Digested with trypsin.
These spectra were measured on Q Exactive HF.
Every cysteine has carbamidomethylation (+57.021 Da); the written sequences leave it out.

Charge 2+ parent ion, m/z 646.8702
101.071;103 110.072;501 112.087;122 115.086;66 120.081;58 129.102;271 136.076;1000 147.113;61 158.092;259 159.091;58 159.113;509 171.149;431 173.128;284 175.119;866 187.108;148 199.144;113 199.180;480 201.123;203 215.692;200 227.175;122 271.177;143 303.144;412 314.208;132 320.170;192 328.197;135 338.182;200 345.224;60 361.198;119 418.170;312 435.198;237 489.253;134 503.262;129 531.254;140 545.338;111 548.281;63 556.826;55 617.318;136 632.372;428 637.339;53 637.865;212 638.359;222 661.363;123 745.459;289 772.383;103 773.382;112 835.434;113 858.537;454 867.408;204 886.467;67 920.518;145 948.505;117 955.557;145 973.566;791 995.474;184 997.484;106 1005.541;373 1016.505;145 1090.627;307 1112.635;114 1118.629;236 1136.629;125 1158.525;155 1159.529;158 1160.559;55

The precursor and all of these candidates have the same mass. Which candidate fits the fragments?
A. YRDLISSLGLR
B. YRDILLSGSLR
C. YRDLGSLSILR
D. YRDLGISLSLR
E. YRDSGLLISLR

Option A, YRDLISSLGLR. b and y ions with a match: 16 for A, 12 for B, 10 for C, 10 for D and 8 for E.

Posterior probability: 99%
Assigned peaks: imm(Y) = 136.076, y1 = 175.119, y9 = 973.566, internal-LI-CO = 199.180, y8 = 858.537, y6 = 632.372, b2-NH3 = 303.144, b9 = 1005.541, b3-NH3 = 418.170, a10 = 1090.627, y7 = 745.459, internal-IS-CO = 173.128, y1-NH3 = 158.092, b3 = 435.198, b10 = 1118.629, precursor-NH3(2+) = 638.359, precursor-H2O(2+) = 637.865, internal-IS = 201.123, b2 = 320.170, y9-H2O = 955.557, a8 = 920.518, y2-NH3 = 271.177, b4-NH3 = 531.254, y3-NH3 = 328.197, internal-LIS = 314.208, b9(2+) = 503.262, b5 = 661.363, imm(R-NH3) = 112.087, internal-LI = 227.175, b8 = 948.505, y10-NH3 = 1112.635, b7 = 835.434, y5 = 545.338, b4 = 548.281, y3 = 345.224, y10-NH3(2+) = 556.826